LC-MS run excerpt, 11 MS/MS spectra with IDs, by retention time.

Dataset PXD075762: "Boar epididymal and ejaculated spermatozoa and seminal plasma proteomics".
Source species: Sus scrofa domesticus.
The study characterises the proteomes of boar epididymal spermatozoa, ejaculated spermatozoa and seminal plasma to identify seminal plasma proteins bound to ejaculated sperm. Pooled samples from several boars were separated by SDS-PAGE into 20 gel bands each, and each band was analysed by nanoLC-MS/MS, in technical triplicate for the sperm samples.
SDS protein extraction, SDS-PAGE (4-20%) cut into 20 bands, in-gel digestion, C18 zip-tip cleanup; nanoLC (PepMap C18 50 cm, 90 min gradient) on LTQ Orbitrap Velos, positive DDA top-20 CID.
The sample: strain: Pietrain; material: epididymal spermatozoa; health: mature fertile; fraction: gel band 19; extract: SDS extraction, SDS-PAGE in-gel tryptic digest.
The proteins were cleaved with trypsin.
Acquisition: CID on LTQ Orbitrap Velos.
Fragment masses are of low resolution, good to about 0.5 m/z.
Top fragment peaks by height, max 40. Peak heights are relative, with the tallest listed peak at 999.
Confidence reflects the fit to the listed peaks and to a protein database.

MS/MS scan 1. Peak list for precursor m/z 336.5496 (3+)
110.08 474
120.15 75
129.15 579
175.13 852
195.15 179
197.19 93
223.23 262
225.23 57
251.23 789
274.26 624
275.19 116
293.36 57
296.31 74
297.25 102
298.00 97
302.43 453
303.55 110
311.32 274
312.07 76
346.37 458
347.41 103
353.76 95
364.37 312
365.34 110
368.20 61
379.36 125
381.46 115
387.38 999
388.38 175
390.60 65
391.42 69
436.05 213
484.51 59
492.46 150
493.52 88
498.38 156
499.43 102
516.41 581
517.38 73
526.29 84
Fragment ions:
| m/z | ion |
|---|---|
| 175.13 | y1 +R |
| 274.26 | y2 +V |
| 387.38 | y3 +I |
| 516.41 | y4 +E |
| 379.36 | y6(2+) +LK |
| 436.05 | y7(2+) +L |
| 251.23 | b2 +HL |
| 364.37 | b3 +L |
| 492.46 | b4 +K |
| 311.32 | b5(2+) +E |
| 498.38 | y4-H2O |
| 302.43 | b5-H2O(2+) |
| 223.23 | a2 |
| 110.08 | imm(H) |
| 365.34 | b3 M+1 |
| 388.38 | y3 M+1 |
| 517.38 | y4 M+1 |
Call: HLLKEIVR, very high, 99%
Elemental formula: C46H82N14O11 | Precursor error: -1.8 ppm | Organism: Sus scrofa

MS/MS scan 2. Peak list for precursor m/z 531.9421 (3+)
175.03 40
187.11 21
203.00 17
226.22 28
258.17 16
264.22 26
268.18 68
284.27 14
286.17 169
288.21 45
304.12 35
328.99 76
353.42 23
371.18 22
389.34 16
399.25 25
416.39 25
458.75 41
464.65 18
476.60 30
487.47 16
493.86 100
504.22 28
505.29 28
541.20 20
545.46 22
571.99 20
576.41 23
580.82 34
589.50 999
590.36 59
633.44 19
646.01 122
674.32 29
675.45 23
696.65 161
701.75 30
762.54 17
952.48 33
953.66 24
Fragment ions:
| m/z | ion |
|---|---|
| 288.21 | y2 +LR |
| 416.39 | y3 +K |
| 545.46 | y4 +E |
| 674.32 | y5 +E |
| 952.48 | y7 +YD |
| 589.50 | y9(2+) +PK |
| 646.01 | y10(2+) +I |
| 696.65 | y11(2+) +T |
| 493.86 | y12(3+) +S |
| 304.12 | b3 +DST |
| 286.17 | b3-H2O |
| 953.66 | y7 M+1 |
Call: DSTIPKYDEEKLR, very high, 99%
Elemental formula: C69H112N18O25 | Precursor error: -0.1 ppm

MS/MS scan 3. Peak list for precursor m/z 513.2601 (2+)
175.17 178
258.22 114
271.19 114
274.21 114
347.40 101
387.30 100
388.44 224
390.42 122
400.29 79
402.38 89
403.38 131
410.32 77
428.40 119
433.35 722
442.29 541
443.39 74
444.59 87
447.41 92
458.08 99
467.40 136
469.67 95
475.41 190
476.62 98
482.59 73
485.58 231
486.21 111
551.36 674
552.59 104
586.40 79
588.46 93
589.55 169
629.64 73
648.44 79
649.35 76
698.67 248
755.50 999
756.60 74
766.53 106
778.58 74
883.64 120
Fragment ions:
| m/z | ion |
|---|---|
| 175.17 | y1 +R |
| 274.21 | y2 +V |
| 388.44 | y3 +N |
| 551.36 | y4 +Y |
| 698.67 | y5 +F |
| 755.50 | y6 +G |
| 883.64 | y7 +Q |
| 442.29 | y7(2+) |
| 271.19 | b3 +AAQ |
| 475.41 | b5 +GF |
| 756.60 | y6 M+1 |
Call: AAQGFYNVR, very high, 99%
Elemental formula: C46H68N14O13 | Precursor error: -3.3 ppm

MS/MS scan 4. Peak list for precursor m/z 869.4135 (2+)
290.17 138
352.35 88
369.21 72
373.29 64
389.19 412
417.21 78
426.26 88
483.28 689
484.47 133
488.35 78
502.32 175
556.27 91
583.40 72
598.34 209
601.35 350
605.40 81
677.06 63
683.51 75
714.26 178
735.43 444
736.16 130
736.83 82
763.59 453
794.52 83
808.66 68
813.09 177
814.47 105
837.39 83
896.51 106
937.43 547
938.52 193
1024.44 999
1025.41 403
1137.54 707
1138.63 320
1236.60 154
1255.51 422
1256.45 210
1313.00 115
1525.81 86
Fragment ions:
| m/z | ion |
|---|---|
| 369.21 | y3 +PPR |
| 426.26 | y4 +G |
| 483.28 | y5 +G |
| 598.34 | y6 +D |
| 735.43 | y7 +H |
| 937.43 | y9 +SD |
| 1024.44 | y10 +S |
| 1137.54 | y11 +L |
| 1236.60 | y12 +V |
| 683.51 | y13(2+) +E |
| 1525.81 | y14 +C[+57.0215] |
| 763.59 | y14(2+) |
| 813.09 | y15(2+) +V |
| 373.29 | b3 +IVC[+57.0215] |
| 502.32 | b4 +E |
| 601.35 | b5 +V |
| 714.26 | b6 +L |
| 1255.51 | b11 |
| 583.40 | b5-H2O |
| 484.47 | y5 M+1 |
| 938.52 | y9 M+1 |
| 1025.41 | y10 M+1 |
| 1138.63 | y11 M+1 |
| 1256.45 | b11 M+1 |
Call: IVC[+57.0215]EVLSSDHDGGPPR, very high, 99%
Elemental formula: C72H116N22O26S | Precursor error: -1.6 ppm | Organism: Sus scrofa

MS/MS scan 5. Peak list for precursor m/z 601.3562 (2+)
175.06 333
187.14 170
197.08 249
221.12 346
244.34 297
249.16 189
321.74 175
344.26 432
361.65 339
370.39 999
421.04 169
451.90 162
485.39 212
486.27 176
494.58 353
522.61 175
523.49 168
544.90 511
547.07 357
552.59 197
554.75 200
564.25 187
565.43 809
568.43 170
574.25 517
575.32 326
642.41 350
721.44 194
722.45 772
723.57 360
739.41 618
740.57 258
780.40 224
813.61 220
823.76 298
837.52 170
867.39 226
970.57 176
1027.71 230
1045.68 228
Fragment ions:
| m/z | ion |
|---|---|
| 175.06 | y1 +R |
| 642.41 | y5 |
| 321.74 | y5(2+) |
| 739.41 | y6 +P |
| 370.39 | y6(2+) |
| 421.04 | y7(2+) +T |
| 494.58 | y8(2+) +F |
| 544.90 | y9(2+) +T |
| 1027.71 | b9 |
| 721.44 | y6-H2O |
| 970.57 | y8-NH3 |
| 485.39 | y8-H2O(2+) |
| 197.08 | b2-H2O |
| 187.14 | a2 |
| 740.57 | y6 M+1 |
Call: ITFTPPLTRR, very high, 99%
Elemental formula: C55H92N16O14 | Precursor error: -0.0 ppm | Organism: Sus scrofa

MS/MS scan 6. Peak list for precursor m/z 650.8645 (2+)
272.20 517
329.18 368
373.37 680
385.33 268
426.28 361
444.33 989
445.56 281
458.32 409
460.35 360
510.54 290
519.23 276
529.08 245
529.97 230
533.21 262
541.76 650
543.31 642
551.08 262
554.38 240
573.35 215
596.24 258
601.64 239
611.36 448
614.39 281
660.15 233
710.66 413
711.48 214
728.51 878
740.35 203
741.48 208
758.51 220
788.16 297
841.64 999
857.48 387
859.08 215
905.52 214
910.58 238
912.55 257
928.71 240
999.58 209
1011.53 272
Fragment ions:
| m/z | ion |
|---|---|
| 272.20 | y2 +PR |
| 373.37 | y3 +T |
| 444.33 | y4 +A |
| 543.31 | y5 +V |
| 614.39 | y6 +A |
| 728.51 | y7 +N |
| 841.64 | y8 +L |
| 912.55 | y9 +A |
| 999.58 | y10 +S |
| 551.08 | y11(2+) +T |
| 460.35 | b5 |
| 573.35 | b6 +L |
| 758.51 | b8 +NA |
| 857.48 | b9 +V |
| 928.71 | b10 +A |
| 426.28 | y4-H2O |
| 740.35 | b8-H2O |
| 741.48 | b8-NH3 |
| 910.58 | b10-H2O |
| 1011.53 | b11-H2O |
Call: ISTSALNAVATPR, very high, 99%
Elemental formula: C55H97N17O19 | Precursor error: -0.2 ppm

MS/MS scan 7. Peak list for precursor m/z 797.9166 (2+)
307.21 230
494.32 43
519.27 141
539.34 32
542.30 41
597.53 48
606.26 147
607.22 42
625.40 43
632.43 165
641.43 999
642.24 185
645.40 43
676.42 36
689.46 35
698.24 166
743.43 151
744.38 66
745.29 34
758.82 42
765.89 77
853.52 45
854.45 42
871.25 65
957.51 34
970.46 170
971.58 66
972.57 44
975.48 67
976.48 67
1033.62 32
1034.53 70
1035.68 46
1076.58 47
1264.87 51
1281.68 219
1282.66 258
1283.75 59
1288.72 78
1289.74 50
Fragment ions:
| m/z | ion |
|---|---|
| 307.21 | y2 +C[+57.0215]K |
| 519.27 | y4 +PD |
| 606.26 | y5 +S |
| 743.43 | y6 +H |
| 871.25 | y7 +Q |
| 970.46 | y8 +V |
| 542.30 | y9(2+) +I |
| 1281.68 | y11 +PT |
| 641.43 | y11(2+) |
| 698.24 | y12(2+) +I |
| 625.40 | b6 |
| 1076.58 | b10 |
| 1288.72 | b12 +PD |
| 853.52 | y7-H2O |
| 632.43 | y11-H2O(2+) |
| 494.32 | b5-H2O |
| 597.53 | a6 |
| 607.22 | y5 M+1 |
| 744.38 | y6 M+1 |
| 1289.74 | b12 M+1 |
Call: SIIPTIVQHSPDC[+57.0215]K, very high, 99%
Elemental formula: C69H115N19O22S | Precursor error: +0.1 ppm | Organism: Sus scrofa

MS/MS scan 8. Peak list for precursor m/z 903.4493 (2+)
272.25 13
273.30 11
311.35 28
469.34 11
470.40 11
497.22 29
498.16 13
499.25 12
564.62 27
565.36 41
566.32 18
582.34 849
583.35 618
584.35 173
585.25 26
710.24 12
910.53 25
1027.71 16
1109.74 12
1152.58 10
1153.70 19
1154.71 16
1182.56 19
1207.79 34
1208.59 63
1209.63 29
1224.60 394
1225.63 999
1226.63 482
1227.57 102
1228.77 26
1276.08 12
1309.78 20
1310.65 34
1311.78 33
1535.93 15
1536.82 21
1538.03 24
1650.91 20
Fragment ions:
| m/z | ion |
|---|---|
| 272.25 | y2 +PR |
| 582.34 | y5 +PNV |
| 1309.78 | y11 |
| 497.22 | b4 |
| 1224.60 | b10 |
| 565.36 | y5-NH3 |
| 1207.79 | b10-NH3 |
Call: RNPEPWETVDPNVPR, high, 90%
Elemental formula: C79H120N24O25 | Precursor error: -0.9 ppm

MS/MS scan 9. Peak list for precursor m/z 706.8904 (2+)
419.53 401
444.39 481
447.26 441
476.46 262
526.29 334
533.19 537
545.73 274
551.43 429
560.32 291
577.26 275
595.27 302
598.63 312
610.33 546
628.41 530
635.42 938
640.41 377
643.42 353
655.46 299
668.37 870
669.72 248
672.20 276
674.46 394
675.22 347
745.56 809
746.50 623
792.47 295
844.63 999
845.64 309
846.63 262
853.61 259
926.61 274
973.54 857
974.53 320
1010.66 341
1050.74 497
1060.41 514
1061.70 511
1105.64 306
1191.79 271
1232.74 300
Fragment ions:
| m/z | ion |
|---|---|
| 447.26 | y5 |
| 560.32 | y6 +L |
| 674.46 | y7 +N |
| 745.56 | y8 +A |
| 844.63 | y9 +V |
| 973.54 | y10 +E |
| 1060.41 | y11 +S |
| 668.37 | b6 |
| 853.61 | b8 +AN |
| 1191.79 | b12-H2O |
| 845.64 | y9 M+1 |
| 974.53 | y10 M+1 |
Call: [-17.0265]-QIKSEVANLTAAGK, very high, 99%
Elemental formula: C61H105N17O21 | Precursor error: -0.6 ppm | Organism: Sus scrofa

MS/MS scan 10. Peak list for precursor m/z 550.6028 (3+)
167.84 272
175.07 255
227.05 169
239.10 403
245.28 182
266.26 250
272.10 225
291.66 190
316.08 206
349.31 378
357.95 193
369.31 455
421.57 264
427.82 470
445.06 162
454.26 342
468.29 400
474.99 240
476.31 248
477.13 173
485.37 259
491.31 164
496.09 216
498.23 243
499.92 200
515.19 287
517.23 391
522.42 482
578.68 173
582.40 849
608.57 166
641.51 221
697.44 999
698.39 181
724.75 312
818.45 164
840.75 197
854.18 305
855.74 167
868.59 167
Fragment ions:
| m/z | ion |
|---|---|
| 175.07 | y1 +R |
| 272.10 | y2 +P |
| 485.37 | y4 +NV |
| 582.40 | y5 +P |
| 291.66 | y5(2+) |
| 697.44 | y6 +D |
| 349.31 | y6(2+) |
| 854.18 | b7 |
| 427.82 | b7(2+) |
| 468.29 | b8-H2O(2+) or y4-NH3 |
| 698.39 | y6 M+1 |
Call: NPEPWETVDPNVPR, high, 90%
Elemental formula: C73H108N20O24 | Precursor error: +1.2 ppm

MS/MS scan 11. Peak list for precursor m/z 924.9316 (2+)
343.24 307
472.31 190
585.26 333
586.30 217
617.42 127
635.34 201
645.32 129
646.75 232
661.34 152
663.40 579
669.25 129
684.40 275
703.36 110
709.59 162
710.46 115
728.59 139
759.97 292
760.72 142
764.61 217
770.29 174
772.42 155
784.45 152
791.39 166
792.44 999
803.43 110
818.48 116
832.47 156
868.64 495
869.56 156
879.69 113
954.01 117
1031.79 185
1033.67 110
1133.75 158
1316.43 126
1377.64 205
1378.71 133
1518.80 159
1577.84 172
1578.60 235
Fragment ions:
| m/z | ion |
|---|---|
| 343.24 | y3 +APR |
| 472.31 | y4 +E |
| 585.26 | y5 +L |
| 684.40 | y6 +V |
| 1031.79 | y9 +VTM[+15.9949] |
| 1518.80 | y13 |
| 759.97 | y13(2+) |
| 803.43 | y14(2+) +S |
| 818.48 | b8 |
| 1377.64 | b13 |
| 1577.84 | b15 +EA |
| 1378.71 | b13 M+1 |
Call: AGDSPEC[+57.0215]TVTM[+15.9949]VLEAPR, high, 90%
Elemental formula: C75H125N21O29S2 | Precursor error: +5.0 ppm